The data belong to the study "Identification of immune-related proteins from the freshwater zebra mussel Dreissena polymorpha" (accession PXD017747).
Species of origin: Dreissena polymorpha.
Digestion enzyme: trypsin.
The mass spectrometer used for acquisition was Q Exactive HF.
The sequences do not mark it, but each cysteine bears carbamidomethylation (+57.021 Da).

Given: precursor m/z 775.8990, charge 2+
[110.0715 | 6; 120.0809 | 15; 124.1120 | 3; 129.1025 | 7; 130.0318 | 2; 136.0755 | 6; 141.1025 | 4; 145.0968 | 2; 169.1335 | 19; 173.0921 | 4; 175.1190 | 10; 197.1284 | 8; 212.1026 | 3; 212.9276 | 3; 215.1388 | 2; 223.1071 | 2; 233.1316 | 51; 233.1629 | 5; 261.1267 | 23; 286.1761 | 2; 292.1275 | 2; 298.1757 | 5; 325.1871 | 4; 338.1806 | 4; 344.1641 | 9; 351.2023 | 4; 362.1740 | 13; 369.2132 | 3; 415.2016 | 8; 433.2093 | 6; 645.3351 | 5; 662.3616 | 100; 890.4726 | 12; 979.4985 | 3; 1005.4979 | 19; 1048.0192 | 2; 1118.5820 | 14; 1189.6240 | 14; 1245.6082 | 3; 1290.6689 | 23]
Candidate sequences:
- M[Oxidation]ITALDLDPNLYR (confidence 0.99)
Error: +1.6 ppm
Bond coverage: 8 of 12
Protein: Myosin motor domain-containing protein (DPMN_026642, A0A9D4RDQ0)
Location: 643-655
Species: Dreissena polymorpha
Neutral mass: 1549.783 Da
Residues whose order the peaks leave open: M1-I2, L7-D8, P9-L11
Interpreted peaks: 136.08 [immonium Y], 145.10 [int(TA-CO)], 173.09 [int(TA)], 175.12 [y1], 197.13 [b2-CH4SO], 212.10 [int(PN)], 215.14 [int(IT)], 233.13 [a2], 261.13 [b2], 286.18 [int(ITA)], 298.18 [b3-CH4SO], 325.19 [int(PNL)], 338.18 [y2], 344.16 [b3-H2O], 362.17 [b3], 369.21 [b4-CH4SO], 415.20 [b4-H2O], 433.21 [b4], 645.34 [y5-NH3], 662.36 [y5], 890.47 [y7], 1005.50 [y8], 1118.58 [y9], 1189.62 [y10], 1290.67 [y11]